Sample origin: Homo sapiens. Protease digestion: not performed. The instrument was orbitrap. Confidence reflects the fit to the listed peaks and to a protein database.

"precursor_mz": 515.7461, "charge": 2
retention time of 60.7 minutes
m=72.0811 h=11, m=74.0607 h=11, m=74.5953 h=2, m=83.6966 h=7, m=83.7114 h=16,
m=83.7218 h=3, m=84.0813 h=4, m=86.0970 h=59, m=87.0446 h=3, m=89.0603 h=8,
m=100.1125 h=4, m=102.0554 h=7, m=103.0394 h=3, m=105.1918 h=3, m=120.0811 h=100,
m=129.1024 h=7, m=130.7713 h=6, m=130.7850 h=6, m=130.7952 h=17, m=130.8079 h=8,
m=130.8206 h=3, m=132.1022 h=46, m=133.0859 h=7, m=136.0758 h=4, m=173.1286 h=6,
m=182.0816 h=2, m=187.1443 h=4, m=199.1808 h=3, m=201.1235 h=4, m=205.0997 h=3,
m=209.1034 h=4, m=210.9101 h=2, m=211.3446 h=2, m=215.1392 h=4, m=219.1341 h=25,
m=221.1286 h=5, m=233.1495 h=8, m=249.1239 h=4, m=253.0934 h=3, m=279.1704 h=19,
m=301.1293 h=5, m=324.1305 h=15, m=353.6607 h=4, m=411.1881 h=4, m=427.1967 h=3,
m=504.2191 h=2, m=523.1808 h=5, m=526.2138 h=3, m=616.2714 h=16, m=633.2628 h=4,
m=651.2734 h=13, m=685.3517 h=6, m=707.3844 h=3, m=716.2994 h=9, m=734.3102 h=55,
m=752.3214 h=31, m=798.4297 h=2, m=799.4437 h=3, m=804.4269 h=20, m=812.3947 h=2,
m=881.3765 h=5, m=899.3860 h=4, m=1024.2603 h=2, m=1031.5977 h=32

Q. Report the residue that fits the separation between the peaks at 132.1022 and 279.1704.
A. The interval measures 147.0682 and matches phenylalanine (F), residue mass 147.0684.

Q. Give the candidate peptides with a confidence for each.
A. AHDPTETFL, 99%

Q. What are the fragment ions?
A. 132.1022 is y1, 279.1704 is y2, 209.1034 is b2, 324.1305 is b3, 651.2734 is b6, 752.3214 is b7, 899.3860 is b8, 504.2191 is b5-H2O, 633.2628 is b6-H2O, 734.3102 is b7-H2O, 881.3765 is b8-H2O, 221.1286 is int. TF-CO, 249.1239 is int. TF, 253.0934 is int. HD, 74.0607 is Imm-T, 86.0970 is Imm-L/I, 102.0554 is Imm-E, 120.0811 is Imm-F

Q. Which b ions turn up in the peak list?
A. b2, b3, b6, b7 and b8.